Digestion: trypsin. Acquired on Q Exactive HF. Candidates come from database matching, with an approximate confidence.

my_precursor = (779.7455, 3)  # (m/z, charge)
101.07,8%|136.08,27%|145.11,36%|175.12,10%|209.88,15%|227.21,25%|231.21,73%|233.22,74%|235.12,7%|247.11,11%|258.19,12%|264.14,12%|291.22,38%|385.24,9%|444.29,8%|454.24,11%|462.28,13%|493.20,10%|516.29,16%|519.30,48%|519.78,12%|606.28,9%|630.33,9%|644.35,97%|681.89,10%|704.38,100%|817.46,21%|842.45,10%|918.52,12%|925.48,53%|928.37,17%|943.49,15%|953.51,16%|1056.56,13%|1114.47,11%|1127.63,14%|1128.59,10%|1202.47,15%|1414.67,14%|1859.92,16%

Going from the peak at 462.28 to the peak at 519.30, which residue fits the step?
The residue matching the gap of 57.02 is glycine (G), residue mass 57.02.

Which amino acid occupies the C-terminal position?
The residue is lysine (K).

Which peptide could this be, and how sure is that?
[+144.1021]-VSGQQPTTLAEYTLGQGGNK[+144.1021], 0.99

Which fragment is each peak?
704.38 (y6+) | 644.35 (b5+) | 925.48 (b8-H2O+) | 519.30 (y4+) | 291.22 (y1+) | 145.11 (whole tag) | 136.08 (imm(Y)) | 817.46 (y7+) | 516.29 (b4+) | 943.49 (b8+) | 1127.63 (b10+) | 462.28 (y3+) | 918.52 (y8+) | 842.45 (b7+) | 630.33 (y5-NH3+) | 101.07 (imm(Q))

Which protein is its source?
Thaumatin-like protein (CFC21_063914, A0A9R1KJL8, Triticum aestivum), residues 95 to 114; number of other genes with the same peptide: 2.

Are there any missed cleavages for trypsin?
No missed cleavages.

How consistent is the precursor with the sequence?
The deviation from the calculated m/z of 779.7478 is -3.0 ppm.